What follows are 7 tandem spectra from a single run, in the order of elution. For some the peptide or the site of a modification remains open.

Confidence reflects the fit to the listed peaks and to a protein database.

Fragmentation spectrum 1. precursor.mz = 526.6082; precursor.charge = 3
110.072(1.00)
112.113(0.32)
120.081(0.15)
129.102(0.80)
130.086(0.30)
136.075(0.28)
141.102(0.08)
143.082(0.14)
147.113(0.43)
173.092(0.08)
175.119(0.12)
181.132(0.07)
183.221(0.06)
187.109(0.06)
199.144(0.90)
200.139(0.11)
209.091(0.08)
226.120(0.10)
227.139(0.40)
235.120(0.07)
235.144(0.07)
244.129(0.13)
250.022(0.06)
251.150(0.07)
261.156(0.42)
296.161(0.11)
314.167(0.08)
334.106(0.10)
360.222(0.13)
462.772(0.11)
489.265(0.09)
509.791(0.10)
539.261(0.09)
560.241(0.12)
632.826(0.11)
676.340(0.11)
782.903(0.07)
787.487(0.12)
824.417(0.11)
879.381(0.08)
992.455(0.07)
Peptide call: (+26.02)-LSSMDVTHAHLVNK [low]
Interpreted peaks: immonium H 110.072, a1 112.113, y1-H2O 129.102, y1-NH3 130.086, y1 147.113, a2 199.144, b2 227.139, y2-NH3 244.129, int(HL) 251.150, y2 261.156, b3-H2O 296.161, b3 314.167, int(SMD) 334.106, y3 360.222, y9^2+ 509.791, b5 560.241, y11^2+ 632.826, y12^2+ 676.340

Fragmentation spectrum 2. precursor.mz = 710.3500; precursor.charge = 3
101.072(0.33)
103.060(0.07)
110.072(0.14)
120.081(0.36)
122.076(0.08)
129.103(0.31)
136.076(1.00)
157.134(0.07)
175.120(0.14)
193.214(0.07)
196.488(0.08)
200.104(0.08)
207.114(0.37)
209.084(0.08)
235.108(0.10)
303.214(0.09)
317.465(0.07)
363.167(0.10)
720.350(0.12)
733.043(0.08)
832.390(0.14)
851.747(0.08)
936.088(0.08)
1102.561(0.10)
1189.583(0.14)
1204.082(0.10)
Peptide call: YAQLDVSYSGLVN(+0.98)DNWKR [low]; else YAQLDVSYSGLVNDN(+0.98)WKR [low]
The peaks do not settle the modification site.
Interpreted peaks, assuming the first: immonium Q 101.072, immonium Y 136.076, y1 175.120, int(AQ) 200.104, a2 207.114, b2 235.108, y2 303.214, b3 363.167, y12^2+ 720.350, y9 1102.561, y10 1189.583

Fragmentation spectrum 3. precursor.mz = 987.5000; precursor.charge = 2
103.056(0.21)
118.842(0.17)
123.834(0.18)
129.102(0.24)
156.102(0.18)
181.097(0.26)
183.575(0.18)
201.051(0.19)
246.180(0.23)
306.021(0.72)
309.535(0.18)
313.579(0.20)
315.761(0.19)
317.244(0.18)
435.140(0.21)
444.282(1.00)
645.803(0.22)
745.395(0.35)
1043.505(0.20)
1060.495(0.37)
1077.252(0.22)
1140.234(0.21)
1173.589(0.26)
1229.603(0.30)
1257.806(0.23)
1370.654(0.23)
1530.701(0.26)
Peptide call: unidentified

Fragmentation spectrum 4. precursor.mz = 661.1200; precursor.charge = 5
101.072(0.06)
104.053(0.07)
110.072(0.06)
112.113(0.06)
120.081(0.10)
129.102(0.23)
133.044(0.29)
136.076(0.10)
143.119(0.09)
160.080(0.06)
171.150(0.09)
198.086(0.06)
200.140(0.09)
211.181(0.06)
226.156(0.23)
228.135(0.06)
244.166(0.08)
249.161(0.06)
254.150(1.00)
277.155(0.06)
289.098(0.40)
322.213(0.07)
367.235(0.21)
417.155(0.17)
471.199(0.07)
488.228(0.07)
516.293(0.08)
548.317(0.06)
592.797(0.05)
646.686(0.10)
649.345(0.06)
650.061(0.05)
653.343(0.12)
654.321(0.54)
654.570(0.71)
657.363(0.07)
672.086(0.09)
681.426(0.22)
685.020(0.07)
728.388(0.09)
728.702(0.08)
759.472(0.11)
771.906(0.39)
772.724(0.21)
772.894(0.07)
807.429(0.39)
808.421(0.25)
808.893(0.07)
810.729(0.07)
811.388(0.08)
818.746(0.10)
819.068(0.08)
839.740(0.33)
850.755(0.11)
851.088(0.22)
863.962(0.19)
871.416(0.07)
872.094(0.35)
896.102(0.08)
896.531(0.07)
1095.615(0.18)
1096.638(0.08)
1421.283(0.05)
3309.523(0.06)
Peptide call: AGC(+57.02)QVVAPSDMMDGRVEAIKEALM(+15.99)AHGLGNR selected as M+2 [fairly high]
Interpreted peaks: a2 101.072, immonium M 104.053, immonium H 110.072, immonium C(cam) 133.044, int(GLG) 228.135, b3 289.098, int(VVAP) 367.235, b4 417.155, y5 516.293, y11^2+ 592.797, y18^3+ 646.686, y6 653.343, y19^3+ 685.020, y20^3+ 728.702, y22^3+ 810.729, y23^3+ 839.740, y8 871.416, y24^3+ 872.094

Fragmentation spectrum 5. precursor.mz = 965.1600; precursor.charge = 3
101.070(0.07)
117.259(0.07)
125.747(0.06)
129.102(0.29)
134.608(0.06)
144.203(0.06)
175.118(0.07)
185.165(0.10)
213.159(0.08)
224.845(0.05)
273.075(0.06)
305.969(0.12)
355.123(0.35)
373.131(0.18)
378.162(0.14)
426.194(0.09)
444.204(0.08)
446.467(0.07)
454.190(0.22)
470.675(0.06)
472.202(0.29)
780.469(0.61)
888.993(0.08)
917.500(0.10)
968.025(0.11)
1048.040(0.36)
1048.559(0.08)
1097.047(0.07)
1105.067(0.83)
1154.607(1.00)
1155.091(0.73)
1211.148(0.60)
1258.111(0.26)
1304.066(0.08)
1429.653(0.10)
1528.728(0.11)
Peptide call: EGADVIVNC(+57.02)TGVWAGALQRDPLLQPGR selected as M+1 [fairly high]
Interpreted peaks: immonium Q 101.070, y1 175.118, int(VI-CO) 185.165, int(VI) 213.159, b4-H2O 355.123, b4 373.131, a5 444.204, b5-H2O 454.190, b5 472.202, y7 780.469, y16^2+ 888.993, y17^2+ 917.500, y18^2+ 968.025, y19^2+ 1048.040, y20^2+ 1105.067, y21^2+ 1154.607, y22^2+ 1211.148

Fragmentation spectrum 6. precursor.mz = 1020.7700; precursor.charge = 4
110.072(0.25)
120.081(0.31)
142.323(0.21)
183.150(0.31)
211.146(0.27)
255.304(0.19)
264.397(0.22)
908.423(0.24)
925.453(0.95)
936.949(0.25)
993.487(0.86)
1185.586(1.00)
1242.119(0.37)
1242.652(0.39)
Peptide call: AFITHGGANGIYEAIYHGIPMVGIPLFADQPDNIAHMK selected as M+1 [low]
Interpreted peaks: immonium H 110.072, immonium F 120.081, b10-H2O 908.423, y8 925.453, b18^2+ 936.949, b19^2+ 993.487, b23^2+ 1185.586, b24^2+ 1242.119

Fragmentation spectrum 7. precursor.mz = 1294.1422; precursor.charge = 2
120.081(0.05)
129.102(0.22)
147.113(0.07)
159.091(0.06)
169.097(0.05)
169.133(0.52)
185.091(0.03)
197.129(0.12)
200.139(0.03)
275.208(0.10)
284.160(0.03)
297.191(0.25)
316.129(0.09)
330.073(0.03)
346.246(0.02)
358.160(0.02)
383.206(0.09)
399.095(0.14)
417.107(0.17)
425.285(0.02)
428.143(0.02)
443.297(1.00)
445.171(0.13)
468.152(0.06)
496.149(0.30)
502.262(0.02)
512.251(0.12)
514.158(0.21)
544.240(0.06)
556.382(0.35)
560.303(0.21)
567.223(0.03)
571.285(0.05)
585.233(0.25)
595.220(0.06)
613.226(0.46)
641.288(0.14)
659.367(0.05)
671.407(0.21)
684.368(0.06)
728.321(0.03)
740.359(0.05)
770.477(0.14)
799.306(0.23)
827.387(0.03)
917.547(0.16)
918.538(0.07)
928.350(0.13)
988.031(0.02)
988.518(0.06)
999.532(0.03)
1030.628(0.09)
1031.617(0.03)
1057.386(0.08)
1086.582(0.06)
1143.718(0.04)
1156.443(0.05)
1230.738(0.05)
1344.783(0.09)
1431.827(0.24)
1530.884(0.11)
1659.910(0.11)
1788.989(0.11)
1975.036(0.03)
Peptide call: C(+39.99)GESPVWEEVSNSLLFVDIPAKK [medium]
Interpreted peaks: immonium F 120.081, y1-H2O 129.102, y1 147.113, immonium W 159.091, int(PA) 169.097, int(PV-CO) 169.133, int(SP) 185.091, int(PV) 197.129, int(AK) 200.139, y2 275.208, int(SPV) 284.160, int(PAK) 297.191, int(WE) 316.129, b3 330.073, y3 346.246, int(EEV) 358.160, int(PVW) 383.206, b4-H2O 399.095, b4 417.107, y4-H2O 425.285, y4 443.297, int(WEE) 445.171, b5-H2O 496.149, int(PVWE) 512.251, b5 514.158, int(VWEE) 544.240, y5 556.382, a6 585.233, b6-H2O 595.220, b6 613.226, int(PVWEE) 641.288, y6 671.407, int(PVWEEV) 740.359, y7 770.477, b7 799.306, y8 917.547, b8 928.350, y17^2+ 988.031, y9 1030.628, b9 1057.386, y10 1143.718, b10 1156.443, y11 1230.738, y12 1344.783, y13 1431.827, y14 1530.884, y15 1659.910, y16 1788.989, y17 1975.036

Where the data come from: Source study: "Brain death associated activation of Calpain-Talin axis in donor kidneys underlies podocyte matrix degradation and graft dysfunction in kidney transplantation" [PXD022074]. Taxon: Homo sapiens. The study asks whether proteolytic degradation of podocyte cytoskeletal proteins in kidneys donated after brain death relates to post-transplant graft dysfunction. Pooled donor kidney biopsies from suboptimal and good outcome groups were separated by SDS-PAGE, and gel lanes were cut into slices for protein topography and migration analysis (PROTOMAP). Each pool was run in two aliquot lanes. The sample: run type: fraction series; material: kidney cortex biopsy, pooled; fraction: gel slice 16. Proteolytic enzyme: trypsin. What were the spectra measured on? Q Exactive HF.